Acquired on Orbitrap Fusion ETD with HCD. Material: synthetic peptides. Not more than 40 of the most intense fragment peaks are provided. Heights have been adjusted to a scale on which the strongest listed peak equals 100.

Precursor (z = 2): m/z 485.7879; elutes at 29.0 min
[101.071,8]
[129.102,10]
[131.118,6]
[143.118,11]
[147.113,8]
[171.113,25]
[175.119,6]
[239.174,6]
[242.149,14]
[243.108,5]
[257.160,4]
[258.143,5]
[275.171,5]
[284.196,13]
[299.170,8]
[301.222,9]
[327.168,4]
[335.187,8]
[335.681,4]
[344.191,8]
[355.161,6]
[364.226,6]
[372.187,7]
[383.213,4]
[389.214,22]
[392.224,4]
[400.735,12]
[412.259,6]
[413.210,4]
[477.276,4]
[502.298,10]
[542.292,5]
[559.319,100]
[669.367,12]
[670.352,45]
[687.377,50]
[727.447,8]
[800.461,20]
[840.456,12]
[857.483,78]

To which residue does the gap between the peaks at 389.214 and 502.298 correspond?
The gap is 113.084, which matches leucine or isoleucine (L/I), residue mass 113.084.

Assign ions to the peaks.
559.319: y5 | 857.483: y8 | 687.377: y6 | 670.352: y6-NH3 | 171.113: b2 | 389.214: y3 | 800.461: y7 | 242.149: internal-LQ | 284.196: b3 | 400.735: y7++ | 840.456: y8-NH3 | 143.118: a2 | 129.102: y1-H2O | 502.298: y4 | 101.071: imm(Q) | 299.170: internal-GLQ | 344.191: y6++ | 147.113: y1 | 372.187: y3-NH3 | 412.259: b4 | 258.143: y2-NH3 | 275.171: y2 | 542.292: y5-NH3 | 243.108: internal-NQ | 335.681: y6-NH3++ | 392.224: y7-NH3++ | 257.160: y2-H2O | 413.210: internal-QGLN | 477.276: prec-NH3++

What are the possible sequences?
1. LGLQGLNQK | 0.99

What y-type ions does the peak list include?
y1, y2, y3, y4, y5, y6, y7 and y8.